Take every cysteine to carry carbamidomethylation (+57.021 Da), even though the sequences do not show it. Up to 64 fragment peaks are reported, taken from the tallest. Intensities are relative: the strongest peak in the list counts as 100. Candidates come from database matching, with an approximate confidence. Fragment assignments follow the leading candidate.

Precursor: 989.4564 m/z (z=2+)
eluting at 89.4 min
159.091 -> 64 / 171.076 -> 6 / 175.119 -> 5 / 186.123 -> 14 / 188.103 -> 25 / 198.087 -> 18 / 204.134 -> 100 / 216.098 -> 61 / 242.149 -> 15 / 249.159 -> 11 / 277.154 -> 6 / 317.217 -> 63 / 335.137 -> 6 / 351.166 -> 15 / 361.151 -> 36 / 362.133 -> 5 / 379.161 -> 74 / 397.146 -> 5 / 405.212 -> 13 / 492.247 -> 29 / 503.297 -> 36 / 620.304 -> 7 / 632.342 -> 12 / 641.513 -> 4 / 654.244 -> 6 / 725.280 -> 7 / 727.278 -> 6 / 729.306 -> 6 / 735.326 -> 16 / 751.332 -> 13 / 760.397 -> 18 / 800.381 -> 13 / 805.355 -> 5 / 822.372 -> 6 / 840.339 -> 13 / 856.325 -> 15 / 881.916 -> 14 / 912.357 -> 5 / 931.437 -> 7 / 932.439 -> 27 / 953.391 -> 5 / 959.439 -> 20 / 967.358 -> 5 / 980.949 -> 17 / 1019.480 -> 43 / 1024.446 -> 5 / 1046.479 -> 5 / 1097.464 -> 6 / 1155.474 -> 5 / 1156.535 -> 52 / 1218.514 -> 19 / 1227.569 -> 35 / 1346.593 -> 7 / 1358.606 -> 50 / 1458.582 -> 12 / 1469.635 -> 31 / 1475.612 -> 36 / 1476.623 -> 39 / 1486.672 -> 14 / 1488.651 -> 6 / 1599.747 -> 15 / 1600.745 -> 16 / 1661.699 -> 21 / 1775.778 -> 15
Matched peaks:
204.134  y(2)
317.217  y(3)
503.297  y(4)
632.342  y(5)
760.397  y(6)
932.439  y(8)
1019.480  y(9)
1156.535  y(10)
1227.569  y(11)
1358.606  y(12)
1486.672  y(13)
1599.747  y(14)
800.381  y(14)++
881.916  y(15)++
216.098  b(2)
379.161  b(3)
492.247  b(4)
620.304  b(5)
751.332  b(6)
822.372  b(7)
959.439  b(8)
1046.479  b(9)
1218.514  b(11)
1346.593  b(12)
1475.612  b(13)
1661.699  b(14)
186.123  y(2)-H2O
1469.635  y(13)-NH3
735.326  y(13)-NH3++
198.087  b(2)-H2O
361.151  b(3)-H2O
362.133  b(3)-NH3
805.355  b(7)-NH3
1458.582  b(13)-NH3
729.306  b(13)-H2O++
188.103  a(2)
351.166  a(3)
931.437  a(8)
980.949  p-NH3++
242.149  int LQ
249.159  int YL-CO
277.154  int YL
397.146  int HSGD
405.212  int YLQ
159.091  W immonium
1476.623  b(13) M+1
1600.745  y(14) M+1
ID: NTYLQMAHSGDQEWLGK (0.99)
Modified residues: none
Formula: C86H128N24O28S
Cleavages seen: 13 of 16
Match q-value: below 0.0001
Protein: Membrane protein, putative (SPO2963, Q5LP85)
Species: Ruegeria pomeroyi
Precursor neutral mass: 1976.898 Da
Residues the ladder does not order: N1-T2, G10-D11, G16-K17

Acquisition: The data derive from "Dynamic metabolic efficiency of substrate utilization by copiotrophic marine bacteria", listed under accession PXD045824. The study's record names Alteromonas macleodii and Ruegeria pomeroyi DSS-3. The sample: strain: DSS-3; material: cells; medium: acetate. The sample was digested using trypsin. The spectra were recorded on Orbitrap Fusion.